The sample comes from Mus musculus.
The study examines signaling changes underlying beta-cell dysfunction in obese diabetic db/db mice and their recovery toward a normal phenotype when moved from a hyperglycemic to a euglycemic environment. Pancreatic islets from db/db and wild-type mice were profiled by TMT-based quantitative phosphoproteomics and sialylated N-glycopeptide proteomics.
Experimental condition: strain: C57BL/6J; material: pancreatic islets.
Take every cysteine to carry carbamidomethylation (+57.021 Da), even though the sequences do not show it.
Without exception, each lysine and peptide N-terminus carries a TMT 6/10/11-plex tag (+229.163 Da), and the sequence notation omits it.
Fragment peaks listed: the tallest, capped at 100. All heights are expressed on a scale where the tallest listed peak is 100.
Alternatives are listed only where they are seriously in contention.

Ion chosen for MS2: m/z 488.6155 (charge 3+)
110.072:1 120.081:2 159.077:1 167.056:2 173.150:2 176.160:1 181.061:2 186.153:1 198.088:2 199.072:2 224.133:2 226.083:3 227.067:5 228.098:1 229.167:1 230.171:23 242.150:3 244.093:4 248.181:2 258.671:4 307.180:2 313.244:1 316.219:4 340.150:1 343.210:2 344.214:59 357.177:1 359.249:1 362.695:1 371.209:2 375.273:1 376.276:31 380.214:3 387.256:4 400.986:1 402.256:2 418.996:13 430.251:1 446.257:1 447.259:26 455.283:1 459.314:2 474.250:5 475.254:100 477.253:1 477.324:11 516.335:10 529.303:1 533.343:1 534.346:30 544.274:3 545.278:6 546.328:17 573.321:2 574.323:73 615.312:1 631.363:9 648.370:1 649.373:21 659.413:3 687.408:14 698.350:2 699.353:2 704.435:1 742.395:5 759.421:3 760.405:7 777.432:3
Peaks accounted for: [(376.276, "y1"), (477.324, "y2"), (534.346, "y3"), (649.373, "y4"), (777.432, "y5"), (344.214, "b1"), (475.254, "b2"), (574.323, "b3"), (687.408, "b4"), (359.249, "y1-NH3"), (459.314, "y2-H2O"), (516.335, "y3-H2O"), (258.671, "y3-H2O++"), (631.363, "y4-H2O"), (759.421, "y5-H2O"), (760.405, "y5-NH3"), (380.214, "y5-H2O++"), (316.219, "a1"), (447.259, "a2"), (546.328, "a3"), (659.413, "a4"), (159.077, "int GT"), (242.150, "int LQ"), (244.093, "int QN(deam)"), (357.177, "int LQN(deam)"), (230.171, "intact tag")]
Proposed peptides:
- NMVLQN(deam)GTK | 99%
Monoisotopic mass: 1462.8219 Da | Explained intensity: 83% | Backbone bonds with an ion: 8 of 8 | Residues whose order the peaks leave open: none